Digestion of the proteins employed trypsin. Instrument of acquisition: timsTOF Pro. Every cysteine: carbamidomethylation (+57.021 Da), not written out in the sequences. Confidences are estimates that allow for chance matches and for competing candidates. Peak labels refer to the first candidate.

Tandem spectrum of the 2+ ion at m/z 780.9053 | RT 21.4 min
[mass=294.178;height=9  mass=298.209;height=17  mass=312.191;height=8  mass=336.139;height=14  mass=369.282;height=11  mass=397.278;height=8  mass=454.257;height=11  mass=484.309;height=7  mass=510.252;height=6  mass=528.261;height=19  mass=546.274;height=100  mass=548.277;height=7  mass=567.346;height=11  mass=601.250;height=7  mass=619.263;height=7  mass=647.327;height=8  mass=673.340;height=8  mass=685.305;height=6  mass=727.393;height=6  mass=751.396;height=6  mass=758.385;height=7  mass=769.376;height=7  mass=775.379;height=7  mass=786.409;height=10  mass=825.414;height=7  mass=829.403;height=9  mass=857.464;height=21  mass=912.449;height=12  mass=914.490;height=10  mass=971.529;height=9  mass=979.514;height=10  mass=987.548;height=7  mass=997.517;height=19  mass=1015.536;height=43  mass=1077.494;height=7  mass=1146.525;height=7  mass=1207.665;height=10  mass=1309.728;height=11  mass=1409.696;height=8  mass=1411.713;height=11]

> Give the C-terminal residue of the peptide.
D, aspartate.

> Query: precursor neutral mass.
The neutral mass is 1559.796 Da, from (m/z − 1.00728) × 2.

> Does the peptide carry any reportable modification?
No, none to report.

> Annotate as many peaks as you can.
336.139 = y3 +TTD | 546.274 = y5 +PL | 647.327 = y6 +T | 775.379 = y8 +AG | 1077.494 = y11 +TSN | 298.209 = b3 +LAI | 397.278 = b4 +V | 484.309 = b5 +S | 857.464 = b9 | 914.490 = b10 +G | 1015.536 = b11 +T | 528.261 = y5-18 | 1146.525 = y12-18 | 567.346 = b6-18 | 997.517 = b11-18 | 1207.665 = b13-18 | 369.282 = a4 | 987.548 = a11 | 294.178 = int(TPL-18) | 312.191 = int(TPL)

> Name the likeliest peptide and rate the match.
LAIVSTSNAGTPLTTD
Chance of being right: 99%
Other possibilities: -